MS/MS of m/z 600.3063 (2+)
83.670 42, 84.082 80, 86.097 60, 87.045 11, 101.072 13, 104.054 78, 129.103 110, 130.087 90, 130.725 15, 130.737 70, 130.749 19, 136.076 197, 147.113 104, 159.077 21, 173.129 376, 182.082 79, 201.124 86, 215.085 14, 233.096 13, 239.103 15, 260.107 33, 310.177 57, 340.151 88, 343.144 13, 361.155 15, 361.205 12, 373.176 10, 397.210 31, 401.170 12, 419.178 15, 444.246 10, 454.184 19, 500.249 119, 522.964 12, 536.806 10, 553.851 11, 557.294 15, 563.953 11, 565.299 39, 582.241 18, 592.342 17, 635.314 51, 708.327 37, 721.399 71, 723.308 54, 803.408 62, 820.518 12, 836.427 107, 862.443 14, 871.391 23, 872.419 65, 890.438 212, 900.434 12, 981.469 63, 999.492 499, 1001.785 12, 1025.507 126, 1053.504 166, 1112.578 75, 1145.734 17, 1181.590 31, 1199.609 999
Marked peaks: precursor = 1199.609 | y8 = 999.492 | a2 = 173.129 | b8 = 890.438 | immonium Y = 136.076 | b9 = 1053.504 | a9 = 1025.507 | y8(2+) = 500.249 | y1-H2O = 129.103 | y7 = 836.427 | y1 = 147.113 | y1-NH3 = 130.087 | b2 = 201.124 | immonium K-NH3 = 84.082 | y9 = 1112.578 | y6 = 721.399 | b7 = 803.408 | immonium L/I = 86.097 | y2 = 310.177 | b5 = 635.314 | y5 = 565.299 | y3 = 397.210 | internal AS = 159.077 | a8 = 862.443 | y6(2+) = 361.205
Interpretation: SLYDRPASYK (99%)
Molecular formula: C54H82N14O17
Precursor mass error: -0.2 ppm
Matched intensity: 79%
Bonds covered: 8 of 9
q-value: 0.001
Source protein: Platelet-derived growth factor receptor alpha (PDGFRA, P16234)
Residues the ladder does not order: P6-A7

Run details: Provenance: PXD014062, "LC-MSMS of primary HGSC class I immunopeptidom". The biological material was derived from Homo sapiens. Recorded for this sample: material: ovarian tumor tissue; clinical group: high-grade serous ovarian carcinoma; extract: MHC class I immunoprecipitated peptides (W6/32). The peptides were analyzed without enzymatic digestion. The spectra were recorded on Q Exactive HF.